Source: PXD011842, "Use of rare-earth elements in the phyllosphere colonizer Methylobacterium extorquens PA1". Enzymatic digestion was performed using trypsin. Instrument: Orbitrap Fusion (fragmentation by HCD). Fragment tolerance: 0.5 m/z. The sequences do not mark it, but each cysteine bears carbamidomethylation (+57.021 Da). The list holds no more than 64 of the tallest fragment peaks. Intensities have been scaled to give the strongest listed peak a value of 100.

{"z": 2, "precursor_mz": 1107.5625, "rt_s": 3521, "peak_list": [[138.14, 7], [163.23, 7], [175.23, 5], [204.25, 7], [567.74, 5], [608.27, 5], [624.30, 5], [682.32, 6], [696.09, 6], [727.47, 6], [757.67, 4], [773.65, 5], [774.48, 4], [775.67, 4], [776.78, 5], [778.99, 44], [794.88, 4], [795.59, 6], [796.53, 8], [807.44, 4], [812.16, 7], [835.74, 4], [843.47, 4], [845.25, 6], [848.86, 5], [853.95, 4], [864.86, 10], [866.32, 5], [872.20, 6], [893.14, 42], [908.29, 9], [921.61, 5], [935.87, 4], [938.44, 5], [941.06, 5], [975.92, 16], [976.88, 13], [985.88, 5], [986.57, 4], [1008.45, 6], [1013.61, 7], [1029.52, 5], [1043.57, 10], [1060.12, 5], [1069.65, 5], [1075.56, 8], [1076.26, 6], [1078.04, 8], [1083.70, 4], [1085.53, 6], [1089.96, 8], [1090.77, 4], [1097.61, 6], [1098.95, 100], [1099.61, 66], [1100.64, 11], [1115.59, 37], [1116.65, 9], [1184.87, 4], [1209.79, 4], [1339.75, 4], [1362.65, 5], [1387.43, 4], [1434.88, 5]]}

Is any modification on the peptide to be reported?
No reportable modification.

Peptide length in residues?
Peptide length = 19 residues.

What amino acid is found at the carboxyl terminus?
Arginine, i.e. R.

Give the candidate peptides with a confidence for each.
NSIDIDREGDTYIVHLPTR
Reliability: confident

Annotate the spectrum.
175.23: y1, 1099.61: y9, 778.99: y13++, 893.14: y15++, 1115.59: b10, 864.86: b15++, 1097.61: b10-H2O, 1362.65: b12-NH3, 796.53: b7-H2O or b14++, 1098.95: p-H2O++, 1100.64: y9 isotope, 1116.65: b10 isotope